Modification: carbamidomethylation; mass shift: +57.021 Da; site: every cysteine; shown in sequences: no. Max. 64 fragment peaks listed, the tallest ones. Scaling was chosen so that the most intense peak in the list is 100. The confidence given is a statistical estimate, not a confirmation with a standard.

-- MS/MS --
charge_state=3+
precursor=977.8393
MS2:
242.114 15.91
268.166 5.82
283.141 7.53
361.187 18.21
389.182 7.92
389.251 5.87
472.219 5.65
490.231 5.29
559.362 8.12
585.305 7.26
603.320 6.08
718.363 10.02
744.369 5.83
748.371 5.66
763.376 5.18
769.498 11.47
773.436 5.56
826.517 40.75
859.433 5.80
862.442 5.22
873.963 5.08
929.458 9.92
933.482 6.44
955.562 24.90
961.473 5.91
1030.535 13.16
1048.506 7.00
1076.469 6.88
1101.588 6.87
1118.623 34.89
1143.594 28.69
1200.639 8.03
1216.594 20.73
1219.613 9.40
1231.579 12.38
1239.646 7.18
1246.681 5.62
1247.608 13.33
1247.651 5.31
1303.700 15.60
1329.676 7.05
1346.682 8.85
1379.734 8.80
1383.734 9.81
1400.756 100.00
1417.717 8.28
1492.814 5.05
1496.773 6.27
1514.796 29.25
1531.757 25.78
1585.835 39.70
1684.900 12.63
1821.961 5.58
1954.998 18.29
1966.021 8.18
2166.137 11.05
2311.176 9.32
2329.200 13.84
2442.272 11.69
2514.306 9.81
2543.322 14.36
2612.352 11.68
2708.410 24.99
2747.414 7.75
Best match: SPGFTLYSLSGHVANPGQYEGPLGITLR, 99%
Elemental formula: C133H203N35O40
Calculated monoisotopic mass: 2930.4927 Da
Explained intensity: 69%
Bond coverage: 20 of 27
Order taken from the database: S1-P2, S8-L9, S10-G11, P22-L23, G24-I25, T26-R28
Assignments:
y13	1400.756
y8	826.517
y15	1585.835
y10	1118.623
y14	1514.796
b15	1531.757
y9	955.562
a4	361.187
b3	242.114
y12	1303.700
y24	2543.322
y22	2329.200
b12	1247.608
y16	1684.900
y23	2442.272
y7	769.498
y21	2166.137
y13-NH3	1383.734
a12	1219.613
y22-H2O	2311.176
b13	1346.682
b14	1417.717
y19	1966.021
y5	559.362
b4	389.182
y26	2747.414
internal-ANP	283.141
b6-H2O	585.305
y10-NH3	1101.588
y14-H2O	1496.773
b6	603.320
y3	389.251
internal-GPL	268.166
b7-H2O	748.371
b5-H2O	472.219
y11	1246.681
y17	1821.961
b5	490.231

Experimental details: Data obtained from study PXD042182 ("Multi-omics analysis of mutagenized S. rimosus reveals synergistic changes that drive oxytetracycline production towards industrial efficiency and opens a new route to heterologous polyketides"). The sample was obtained from Streptomyces rimosus subsp. rimosus. For digestion, trypsin was used. MS used: Q Exactive HF. Fragment peaks have been charge-reduced to 1+ wherever their charge could be determined.